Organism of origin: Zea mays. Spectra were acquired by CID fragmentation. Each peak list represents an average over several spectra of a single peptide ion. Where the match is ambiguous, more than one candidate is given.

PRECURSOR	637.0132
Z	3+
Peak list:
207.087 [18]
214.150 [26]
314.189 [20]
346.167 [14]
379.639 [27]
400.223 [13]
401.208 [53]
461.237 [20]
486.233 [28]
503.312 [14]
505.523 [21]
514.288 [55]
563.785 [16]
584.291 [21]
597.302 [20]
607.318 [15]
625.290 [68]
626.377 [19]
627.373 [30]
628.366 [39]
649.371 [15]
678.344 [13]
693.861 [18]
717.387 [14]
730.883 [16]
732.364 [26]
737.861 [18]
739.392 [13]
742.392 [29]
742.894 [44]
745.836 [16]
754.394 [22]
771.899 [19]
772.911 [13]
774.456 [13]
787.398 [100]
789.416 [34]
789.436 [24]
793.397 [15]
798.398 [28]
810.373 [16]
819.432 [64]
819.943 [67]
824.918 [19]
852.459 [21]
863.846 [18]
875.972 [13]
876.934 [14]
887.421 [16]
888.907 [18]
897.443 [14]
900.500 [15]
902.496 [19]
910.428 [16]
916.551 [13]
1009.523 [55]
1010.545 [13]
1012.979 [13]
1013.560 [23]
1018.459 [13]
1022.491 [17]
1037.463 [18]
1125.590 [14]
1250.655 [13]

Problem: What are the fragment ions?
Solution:
- y5++, 314.189
- y3+, 401.208
- y4+, 514.288
- int PPEFL, 584.291
- int PGPPEF, 625.290
- y5+, 627.373
- y11++, 693.861
- y12++, 742.392
- y12++ iso1, 742.894
- y6+, 787.398
- y14++, 819.432
- y14++ iso1, 819.943
- y15++, 875.972
- y7+, 900.500
- b10+, 1009.523
- y8+, 1013.560

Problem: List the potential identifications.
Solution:
#1 ASLPGPPEFLLC[+57.0215]LLPER: 99%

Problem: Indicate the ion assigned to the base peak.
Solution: It is y6+ at m/z 787.398: the last 6 residues (CLLPER), charge 1+.